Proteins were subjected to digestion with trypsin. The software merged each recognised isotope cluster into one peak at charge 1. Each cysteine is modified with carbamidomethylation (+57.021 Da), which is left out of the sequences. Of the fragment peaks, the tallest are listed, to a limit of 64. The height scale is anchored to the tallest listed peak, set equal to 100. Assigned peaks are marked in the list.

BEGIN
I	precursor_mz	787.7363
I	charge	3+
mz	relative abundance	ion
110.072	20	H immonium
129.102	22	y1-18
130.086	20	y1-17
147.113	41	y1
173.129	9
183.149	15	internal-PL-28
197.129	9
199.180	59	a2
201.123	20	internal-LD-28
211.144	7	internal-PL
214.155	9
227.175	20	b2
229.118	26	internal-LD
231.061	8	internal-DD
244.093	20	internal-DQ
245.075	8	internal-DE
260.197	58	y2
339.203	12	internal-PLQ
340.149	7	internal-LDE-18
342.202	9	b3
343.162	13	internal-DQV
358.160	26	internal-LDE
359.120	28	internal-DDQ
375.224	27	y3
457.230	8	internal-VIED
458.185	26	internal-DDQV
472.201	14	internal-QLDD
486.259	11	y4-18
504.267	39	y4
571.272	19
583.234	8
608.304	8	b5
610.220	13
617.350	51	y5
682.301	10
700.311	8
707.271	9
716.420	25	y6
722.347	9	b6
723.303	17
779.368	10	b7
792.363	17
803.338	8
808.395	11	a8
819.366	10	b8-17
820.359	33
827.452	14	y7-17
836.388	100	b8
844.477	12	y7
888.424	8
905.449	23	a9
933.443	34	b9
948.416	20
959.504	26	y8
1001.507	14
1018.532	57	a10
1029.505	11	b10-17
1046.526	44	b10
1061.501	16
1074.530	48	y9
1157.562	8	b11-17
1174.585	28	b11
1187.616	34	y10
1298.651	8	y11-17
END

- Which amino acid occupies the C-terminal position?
  K = lysine.

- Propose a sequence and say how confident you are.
  LLDEHNGGPLQLDDQVIEDIK
Match probability: 99%